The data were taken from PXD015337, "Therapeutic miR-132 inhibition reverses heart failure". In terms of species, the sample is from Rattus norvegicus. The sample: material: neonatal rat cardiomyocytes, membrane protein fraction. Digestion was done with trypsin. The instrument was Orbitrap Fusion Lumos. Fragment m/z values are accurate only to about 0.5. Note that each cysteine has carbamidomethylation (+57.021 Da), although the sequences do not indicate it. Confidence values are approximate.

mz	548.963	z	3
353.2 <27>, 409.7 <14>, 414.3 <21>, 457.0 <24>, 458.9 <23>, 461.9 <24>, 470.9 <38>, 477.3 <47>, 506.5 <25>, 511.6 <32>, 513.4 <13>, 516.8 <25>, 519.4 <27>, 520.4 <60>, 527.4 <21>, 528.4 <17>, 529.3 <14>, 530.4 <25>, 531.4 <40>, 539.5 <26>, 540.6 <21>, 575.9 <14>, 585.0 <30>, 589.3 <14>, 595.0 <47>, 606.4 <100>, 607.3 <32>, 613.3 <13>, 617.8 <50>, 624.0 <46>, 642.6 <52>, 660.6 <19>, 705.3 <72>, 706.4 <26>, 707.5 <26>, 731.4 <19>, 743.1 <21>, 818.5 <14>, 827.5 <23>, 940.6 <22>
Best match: GKAGATLDILVENMGR - very likely
Modifications: none | Molecular formula: C69H121N21O23S | Intensity explained: 49% | Cleavages seen: 4 of 15 | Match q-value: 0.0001 | Protein match: Beta-galactosidase (Glb1, A6I3N5) | Residues: 469-484 | Species: Rattus norvegicus | Precursor neutral mass: 1643.867 Da
Ion assignments: 353.2 y6^2 | 414.3 b9^2 | 461.9 b10-H2O^2 | 470.9 b10^2 | 477.3 y4 | 511.6 b11-H2O^2 | 520.4 b11^2 | 575.9 b12-H2O^2 | 585.0 b12^2 | 589.3 y5-NH3 | 606.4 y5 | 607.3 y5 M+1 | 705.3 y6 | 706.4 y6 M+1 | 818.5 y7 | 827.5 b9 | 940.6 b10